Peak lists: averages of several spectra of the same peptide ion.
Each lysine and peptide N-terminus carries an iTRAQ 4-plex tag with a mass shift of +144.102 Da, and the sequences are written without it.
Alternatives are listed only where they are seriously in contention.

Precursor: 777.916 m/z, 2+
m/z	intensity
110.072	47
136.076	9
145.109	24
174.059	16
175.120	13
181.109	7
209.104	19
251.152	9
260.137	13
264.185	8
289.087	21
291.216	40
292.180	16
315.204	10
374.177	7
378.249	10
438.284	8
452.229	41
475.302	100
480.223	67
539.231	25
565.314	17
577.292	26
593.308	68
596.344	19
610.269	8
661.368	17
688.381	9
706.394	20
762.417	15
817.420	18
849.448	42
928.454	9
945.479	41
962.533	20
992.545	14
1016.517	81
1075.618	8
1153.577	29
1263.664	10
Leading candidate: DGYLISTGEPSK, 99%
Elemental formula: C63[13C]6H111N15[15N]2O23
Explained intensity: 53%
Cleavages seen: 9 of 11
Fragment matches:
- Y immonium, 136.076
- tag ion, 145.109
- b(1), 260.137
- y(1), 291.216
- y(2), 378.249
- a(3), 452.229
- y(3), 475.302
- b(3), 480.223
- a(4), 565.314
- b(4), 593.308
- y(5), 661.368
- b(5)-H2O, 688.381
- b(5), 706.394
- y(6), 762.417
- y(7), 849.448
- y(8), 962.533
- y(9), 1075.618

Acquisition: This one is from Plasmodium falciparum. Fragmentation type: HCD.